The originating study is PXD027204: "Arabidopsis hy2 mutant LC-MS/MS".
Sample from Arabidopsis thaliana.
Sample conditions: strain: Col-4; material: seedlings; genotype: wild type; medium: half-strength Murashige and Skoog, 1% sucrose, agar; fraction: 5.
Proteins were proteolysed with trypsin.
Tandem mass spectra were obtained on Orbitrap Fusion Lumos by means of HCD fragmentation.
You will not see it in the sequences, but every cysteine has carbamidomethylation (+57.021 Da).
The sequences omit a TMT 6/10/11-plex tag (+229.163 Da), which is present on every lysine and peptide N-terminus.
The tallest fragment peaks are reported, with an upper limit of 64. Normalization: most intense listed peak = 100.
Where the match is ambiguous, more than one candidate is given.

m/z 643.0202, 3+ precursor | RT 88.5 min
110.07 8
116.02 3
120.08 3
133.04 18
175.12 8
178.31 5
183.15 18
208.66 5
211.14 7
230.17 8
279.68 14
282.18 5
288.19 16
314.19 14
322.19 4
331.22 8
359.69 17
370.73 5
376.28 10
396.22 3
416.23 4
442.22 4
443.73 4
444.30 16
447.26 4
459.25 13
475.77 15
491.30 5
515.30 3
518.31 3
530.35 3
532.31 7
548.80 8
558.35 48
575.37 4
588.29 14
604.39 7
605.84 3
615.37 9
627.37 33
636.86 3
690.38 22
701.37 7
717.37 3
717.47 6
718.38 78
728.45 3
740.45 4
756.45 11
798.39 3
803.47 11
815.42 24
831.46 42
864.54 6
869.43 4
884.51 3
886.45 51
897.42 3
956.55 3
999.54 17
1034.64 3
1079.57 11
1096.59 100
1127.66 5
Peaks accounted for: immonium H = 110.07; immonium F = 120.08; immonium C(cam) = 133.04; y1 = 175.12; int LP-CO = 183.15; int LP = 211.14; intact tag = 230.17; int PIA = 282.18; y2 = 322.19; b1 = 331.22; int PIAN = 396.22; y3-NH3 = 442.22; y7 2+ = 443.73; b2 = 444.30; y3 = 459.25; a3 = 530.35; y9 2+ = 548.80; b3 = 558.35; y4 = 588.29; a4 = 690.38; y5 = 701.37; b4 = 718.38; y6-NH3 = 798.39; a5 = 803.47; y6 = 815.42; b5 = 831.46; y7-NH3 = 869.43; y7 = 886.45; y8 = 999.54; y9-NH3 = 1079.57; y9 = 1096.59
Potential peptides: {"TLNCLPIANIEHFR": "confident, 99%"}
Mods: only the fixed ones; Monoisotopic mass: 1926.0348 Da; Precursor error: +2.0 ppm; Cleavages seen: 13 of 13; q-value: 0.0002; Neutral mass: 1926.039 Da